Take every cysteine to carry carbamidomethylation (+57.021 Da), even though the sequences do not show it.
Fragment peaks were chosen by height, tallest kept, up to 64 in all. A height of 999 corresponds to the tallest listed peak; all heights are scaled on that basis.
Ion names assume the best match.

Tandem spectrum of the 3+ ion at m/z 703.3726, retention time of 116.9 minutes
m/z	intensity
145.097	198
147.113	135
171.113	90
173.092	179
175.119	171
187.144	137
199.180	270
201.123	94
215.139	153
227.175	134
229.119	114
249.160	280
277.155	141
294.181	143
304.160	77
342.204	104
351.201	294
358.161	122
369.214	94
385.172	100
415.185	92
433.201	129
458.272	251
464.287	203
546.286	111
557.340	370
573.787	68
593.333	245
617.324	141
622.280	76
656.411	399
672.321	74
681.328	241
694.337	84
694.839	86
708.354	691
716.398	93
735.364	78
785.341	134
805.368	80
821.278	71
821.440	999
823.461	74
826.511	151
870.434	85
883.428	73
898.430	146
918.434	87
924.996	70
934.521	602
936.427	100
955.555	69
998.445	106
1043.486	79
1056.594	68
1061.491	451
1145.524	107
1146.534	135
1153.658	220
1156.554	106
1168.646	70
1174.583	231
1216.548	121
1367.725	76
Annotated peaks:
147.11 → y1
294.18 → y2
351.20 → y3
464.29 → y4
593.33 → y5
708.35 → y6
821.44 → y7
934.52 → y8
277.16 → b2
1061.49 → b9
1174.58 → b10
1043.49 → b9-H2O
1156.55 → b10-H2O
249.16 → a2
171.11 → internal-GI
199.18 → internal-II-CO
201.12 → internal-LD-CO
227.18 → internal-II
229.12 → internal-LD
342.20 → internal-ILD
358.16 → internal-LDE
415.19 → internal-DELG
Assignment: IYYKDSFSGIILDELGFK
Chance of being right: 0.99
Other contenders: none in contention
Mods: none
Formula: C101H150N20O29
Precursor mass error: +3.9 ppm
Bond coverage: 10 of 17
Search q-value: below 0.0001
Protein: Iron(III) dicitrate transporter binding lipoprotein (BATR1942_01785, A0ABN3Z772)
Protein positions: 205-222
Species: Bacillus atrophaeus
Observed mass: 2107.096 Da
Residues whose order the peaks leave open: I1-Y2, Y3-G9

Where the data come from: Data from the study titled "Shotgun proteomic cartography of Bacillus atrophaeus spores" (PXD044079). Origin (species): Bacillus atrophaeus ATCC 9372. Experimental condition: strain: ATCC 9372; material: spores; extract: SDS-PAGE single band, trypsin digest. Digestion of the proteins employed trypsin. Note that the instrument was Q Exactive HF.